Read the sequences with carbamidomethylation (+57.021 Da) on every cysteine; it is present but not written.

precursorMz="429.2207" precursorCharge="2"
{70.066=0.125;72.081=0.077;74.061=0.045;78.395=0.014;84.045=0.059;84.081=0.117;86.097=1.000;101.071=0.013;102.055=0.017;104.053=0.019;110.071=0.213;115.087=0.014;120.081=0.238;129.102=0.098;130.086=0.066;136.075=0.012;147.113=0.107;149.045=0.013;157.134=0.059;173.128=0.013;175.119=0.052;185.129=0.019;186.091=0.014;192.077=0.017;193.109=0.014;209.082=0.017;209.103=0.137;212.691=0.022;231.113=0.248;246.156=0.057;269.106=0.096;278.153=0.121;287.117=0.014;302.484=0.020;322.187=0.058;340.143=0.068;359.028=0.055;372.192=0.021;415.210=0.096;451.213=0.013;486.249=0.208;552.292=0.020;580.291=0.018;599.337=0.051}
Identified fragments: 147.113 y1+ +K | 278.153 y2+ +M | 415.210 y3+ +H | 486.249 y4+ +A | 599.337 y5+ +L | 372.192 b3+ +[-17.0265]-QFL | 580.291 b5+ +AH | 129.102 y1-H2O+ | 130.086 y1-NH3+ | 84.045 a1+ | 231.113 a2+ | 552.292 a5+ | 157.134 int LA-CO | 185.129 int LA | 209.103 int AH | 269.106 int HM | 322.187 int LAH | 340.143 int AHM | 84.081 immonium K-NH3 | 86.097 immonium L/I | 101.071 immonium Q | 104.053 immonium M | 110.071 immonium H | 120.081 immonium F
Top hit: [-17.0265]-QFLAHMK (almost certain)
Chemical formula: C40H60N10O9S | Monoisotopic mass: 856.4265 Da | Bonds covered: 5 of 6 | Order not fixed by the main ion series: Q1-F2

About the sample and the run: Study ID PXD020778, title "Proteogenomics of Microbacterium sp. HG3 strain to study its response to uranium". Origin (species): Microbacterium sp. Experimental condition: strain: HG3. Proteins were subjected to digestion with trypsin. The mass spectrometer used for acquisition was Q Exactive HF.